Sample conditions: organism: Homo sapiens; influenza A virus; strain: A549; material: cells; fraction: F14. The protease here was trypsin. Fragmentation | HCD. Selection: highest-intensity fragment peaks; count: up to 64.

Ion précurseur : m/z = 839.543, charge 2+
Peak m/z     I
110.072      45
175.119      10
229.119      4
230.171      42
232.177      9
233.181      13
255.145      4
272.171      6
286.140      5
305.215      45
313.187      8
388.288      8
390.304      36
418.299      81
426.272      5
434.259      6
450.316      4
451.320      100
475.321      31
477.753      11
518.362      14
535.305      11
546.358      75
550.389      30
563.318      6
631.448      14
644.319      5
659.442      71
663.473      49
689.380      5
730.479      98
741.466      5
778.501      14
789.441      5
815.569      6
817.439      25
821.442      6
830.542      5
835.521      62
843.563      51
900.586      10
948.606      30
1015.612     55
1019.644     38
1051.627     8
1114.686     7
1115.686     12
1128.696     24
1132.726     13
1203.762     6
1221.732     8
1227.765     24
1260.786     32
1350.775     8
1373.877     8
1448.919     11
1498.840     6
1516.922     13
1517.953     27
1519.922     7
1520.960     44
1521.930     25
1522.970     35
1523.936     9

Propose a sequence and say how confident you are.
[TMTpro]-IGAIAIGDLVK[TMTpro]
Match probability: 0.99

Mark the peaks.
int DL 229.119, int IGD 286.140, whole tag 305.215, int GAIA 313.187, a1 390.304, b1 418.299, y1 451.320, b2 475.321, a3 518.362, b3 546.358, y2 550.389, a4 631.448, b4 659.442, y3 663.473, b5 730.479, y4 778.501, a6 815.569, prec-H2O++ 830.542, y5 835.521, b6 843.563, b7 900.586, y6 948.606, b8 1015.612, y7 1019.644, b9 1128.696, y8 1132.726, y9 1203.762, b10 1227.765, y10 1260.786

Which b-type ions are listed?
b1, b2, b3, b4, b5, b6, b7, b8, b9 and b10.

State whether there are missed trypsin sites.
No site was missed.

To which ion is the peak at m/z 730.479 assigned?
m/z 730.479, ion b5, the first 5 residues (IGAIA), charge 1+.

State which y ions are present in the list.
y1, y2, y3, y4, y5, y6, y7, y8, y9 and y10.